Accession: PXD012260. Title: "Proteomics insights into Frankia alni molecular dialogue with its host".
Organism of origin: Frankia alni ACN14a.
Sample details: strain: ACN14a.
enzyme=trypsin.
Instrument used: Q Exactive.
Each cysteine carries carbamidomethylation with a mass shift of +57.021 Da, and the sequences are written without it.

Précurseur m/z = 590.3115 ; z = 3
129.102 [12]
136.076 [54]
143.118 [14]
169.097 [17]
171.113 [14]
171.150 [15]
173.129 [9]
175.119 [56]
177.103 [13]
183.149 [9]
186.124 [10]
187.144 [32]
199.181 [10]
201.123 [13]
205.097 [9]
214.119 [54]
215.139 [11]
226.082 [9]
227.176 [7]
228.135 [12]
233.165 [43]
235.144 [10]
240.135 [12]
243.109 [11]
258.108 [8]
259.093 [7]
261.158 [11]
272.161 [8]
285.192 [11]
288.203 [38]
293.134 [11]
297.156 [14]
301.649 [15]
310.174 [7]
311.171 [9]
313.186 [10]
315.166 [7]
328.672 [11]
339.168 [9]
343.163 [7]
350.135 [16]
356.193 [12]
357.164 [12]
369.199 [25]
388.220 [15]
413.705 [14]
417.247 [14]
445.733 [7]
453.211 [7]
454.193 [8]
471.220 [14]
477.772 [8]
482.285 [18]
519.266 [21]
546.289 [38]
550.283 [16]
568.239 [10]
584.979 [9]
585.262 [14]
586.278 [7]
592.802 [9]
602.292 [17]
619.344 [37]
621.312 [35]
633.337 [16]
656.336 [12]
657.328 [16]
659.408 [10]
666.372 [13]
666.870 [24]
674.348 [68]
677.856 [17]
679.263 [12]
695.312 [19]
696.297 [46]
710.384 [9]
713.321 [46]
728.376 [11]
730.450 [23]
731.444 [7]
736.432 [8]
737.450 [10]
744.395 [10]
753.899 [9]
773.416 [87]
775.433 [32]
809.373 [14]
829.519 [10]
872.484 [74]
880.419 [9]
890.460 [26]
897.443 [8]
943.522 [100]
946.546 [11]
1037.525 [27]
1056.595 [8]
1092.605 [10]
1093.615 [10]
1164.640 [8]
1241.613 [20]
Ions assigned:
175.119 → y(1)
288.203 → y(2)
417.247 → y(3)
546.289 → y(4)
674.348 → y(5)
773.416 → y(6)
872.484 → y(7)
943.522 → y(8)
243.109 → b(2)
356.193 → b(3)
471.220 → b(4)
585.262 → b(5)
713.321 → b(6)
897.443 → b(8)
656.336 → y(5)-H2O
328.672 → y(5)-H2O^2
226.082 → b(2)-NH3
339.168 → b(3)-NH3
453.211 → b(4)-H2O
454.193 → b(4)-NH3
568.239 → b(5)-NH3
695.312 → b(6)-H2O
696.297 → b(6)-NH3
809.373 → b(7)-NH3
880.419 → b(8)-NH3
143.118 → int(AV-CO)
171.113 → int(AV)
228.135 → int(NL)
258.108 → int(QE)
259.093 → int(EE)
343.163 → int(NLD)
Top candidate: QNLDNQIAVVQEEIR
Match probability: 99%
Close rivals: none close
Mods: none | Theoretical neutral mass: 1767.9115 Da | Mass error: +0.6 ppm | Intensity explained: 43% | Bond coverage: 13 of 14 | Protein: Zinc protease (FRAAL6042, Q0RD08) | Protein positions: 141-155 | Protein's organism: Frankia alni | Precursor neutral mass: 1767.913 Da | Residues whose order the peaks leave open: Q1-N2
Further peaks fit a co-eluting peptide: GGVVTIGFFDGVHLGHR, charge 3, m/z 589.98; its peaks: b(3) 214.119, b(4) 313.186, y(3) 369.199, y(4) 482.285, y(5) 619.344, y(7) 775.433, y(8) 890.460, y(9) 1037.525, y(11) 1241.613